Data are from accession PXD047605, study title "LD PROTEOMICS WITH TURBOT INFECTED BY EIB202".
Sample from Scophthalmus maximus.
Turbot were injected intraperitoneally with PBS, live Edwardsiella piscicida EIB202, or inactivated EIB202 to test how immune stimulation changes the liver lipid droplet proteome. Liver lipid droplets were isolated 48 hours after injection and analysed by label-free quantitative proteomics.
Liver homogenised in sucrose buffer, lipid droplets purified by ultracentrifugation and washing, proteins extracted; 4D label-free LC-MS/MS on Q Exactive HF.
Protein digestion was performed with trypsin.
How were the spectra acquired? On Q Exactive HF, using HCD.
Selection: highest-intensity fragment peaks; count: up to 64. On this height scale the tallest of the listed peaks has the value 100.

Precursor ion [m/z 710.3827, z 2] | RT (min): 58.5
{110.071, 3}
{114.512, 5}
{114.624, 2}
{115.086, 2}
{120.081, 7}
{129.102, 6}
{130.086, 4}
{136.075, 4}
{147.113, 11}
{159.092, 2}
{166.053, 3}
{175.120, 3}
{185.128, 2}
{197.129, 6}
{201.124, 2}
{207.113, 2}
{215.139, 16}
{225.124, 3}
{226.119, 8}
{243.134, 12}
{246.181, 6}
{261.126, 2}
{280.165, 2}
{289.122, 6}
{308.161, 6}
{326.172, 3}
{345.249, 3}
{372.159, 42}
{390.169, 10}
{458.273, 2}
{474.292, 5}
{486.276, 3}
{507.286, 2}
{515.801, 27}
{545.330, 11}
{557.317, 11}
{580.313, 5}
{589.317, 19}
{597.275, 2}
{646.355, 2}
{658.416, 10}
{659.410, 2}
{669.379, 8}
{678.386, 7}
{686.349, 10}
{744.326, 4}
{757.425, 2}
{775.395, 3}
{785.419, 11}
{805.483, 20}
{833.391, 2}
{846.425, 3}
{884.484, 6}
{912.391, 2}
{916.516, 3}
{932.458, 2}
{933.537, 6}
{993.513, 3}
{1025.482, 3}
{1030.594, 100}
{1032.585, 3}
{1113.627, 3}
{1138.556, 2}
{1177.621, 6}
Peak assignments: 147.113 (y1 +K); 246.181 (y2 +V); 345.249 (y3 +V); 474.292 (y4 +E); 545.330 (y5 +A); 658.416 (y6 +L); 805.483 (y7 +F); 933.537 (y8 +Q); 1030.594 (y9 +P); 515.801 (y9 2+); 1177.621 (y10 +M(ox)); 589.317 (y10 2+); 243.134 (b2 +EI); 390.169 (b3 +M(ox)); 129.102 (y1-H2O); 130.086 (y1-NH3); 916.516 (y8-NH3); 458.273 (y8-H2O 2+); 507.286 (y9-NH3 2+); 1113.627 (y10-CH4SO); 557.317 (y10-CH4SO 2+); 580.313 (y10-H2O 2+); 225.124 (b2-H2O); 326.172 (b3-CH4SO); 372.159 (b3-H2O); 597.275 (b5-H2O); 215.139 (a2); 678.386 (prec-CH4SO 2+); 185.128 (LA internal); 226.119 (PQ internal); 261.126 (IM(ox) internal); 686.349 (PQFLAE internal); 120.081 (F immonium)
Interpretation: EIM(ox)PQFLAEVVK
Confidence: confident
Monoisotopic mass: 1418.7479 Da | Share of listed intensity explained: 78% | Backbone bonds with an ion: 10 of 11